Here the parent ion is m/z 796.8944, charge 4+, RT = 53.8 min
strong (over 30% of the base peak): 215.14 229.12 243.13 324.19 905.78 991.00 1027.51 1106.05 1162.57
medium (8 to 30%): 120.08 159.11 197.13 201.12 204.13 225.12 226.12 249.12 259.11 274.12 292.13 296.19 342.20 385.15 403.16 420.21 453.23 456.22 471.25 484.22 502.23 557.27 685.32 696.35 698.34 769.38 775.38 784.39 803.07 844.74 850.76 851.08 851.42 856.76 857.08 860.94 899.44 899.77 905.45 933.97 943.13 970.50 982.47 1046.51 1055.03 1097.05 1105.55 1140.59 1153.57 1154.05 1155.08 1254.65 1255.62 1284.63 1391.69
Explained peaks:
a2 215.14
b2 243.13
y6^3 229.12
y21^2 1162.57
b3-H2O 324.19
y18^2 991.00
y20^2 13C 1106.05
y10 1027.51
y25^3 13C 905.78
y21-NH3^2 1154.05
y20^2 1105.55
y17^2 933.97
b4-H2O 453.23
y19^2 1055.03
y5 557.27
y19-NH3^2 1046.51
y7 784.39
y13^2 696.35
y23^2 1255.62
int SL 201.12
y6 685.32
immonium F 120.08
y4 420.21
y16-H2O^2 851.42
b4 471.25
y25^3 905.45
b3 342.20
b2-H2O 225.12
y2 204.13
int FGS 292.13
y21^3 775.38
y12 1254.65
y20-NH3^2 1097.05
y21-H2O^2 1153.57
y18-NH3^2 982.47
int FGS-H2O 274.12
y13 1391.69
y9 970.50
y11 1140.59
Interpretation: EIVEFGSVNTQNFQSLHNIGSVVQHSEGK
Estimated confidence: firm, 99%
PTMs: none; Chemical formula: C138H214N40O47; Share of listed intensity explained: 76%; Protein match: 26S proteasome non-ATPase regulatory subunit 9 (PSMD9, O00233); Protein positions: 158-186; Organism: Homo sapiens; Order not shown by the fragments: E1-I2, F5-G6, S7-V8, F13-L16, S21-V22, S26-E27, G28-K29

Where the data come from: This one is from Homo sapiens. The fragments were produced by HCD.